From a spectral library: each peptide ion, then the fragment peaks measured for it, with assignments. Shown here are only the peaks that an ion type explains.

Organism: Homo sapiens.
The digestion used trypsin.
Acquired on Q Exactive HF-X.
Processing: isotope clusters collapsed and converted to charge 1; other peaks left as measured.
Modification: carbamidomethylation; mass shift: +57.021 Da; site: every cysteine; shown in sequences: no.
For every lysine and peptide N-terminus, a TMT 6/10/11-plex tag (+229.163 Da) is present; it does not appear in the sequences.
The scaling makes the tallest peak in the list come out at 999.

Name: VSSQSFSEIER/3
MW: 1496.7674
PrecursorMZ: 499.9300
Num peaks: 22
101.071 119 immonium Q
120.081 605 immonium F
158.093 93 y1-17
175.119 410 y1
230.171 999 tag ion
287.136 82 y2-17
301.244 99 a1
304.162 69 y2
329.240 168 b1
398.261 68 b2-18
416.272 190 b2
417.247 144 y3
485.294 122 b3-18
503.304 204 b3
546.289 94 y4
603.368 63 a4
631.363 148 b4
633.322 353 y5
700.384 109 b5-18
718.395 86 b5
780.392 75 y6
867.423 78 y7
Estimated confidence: 0.99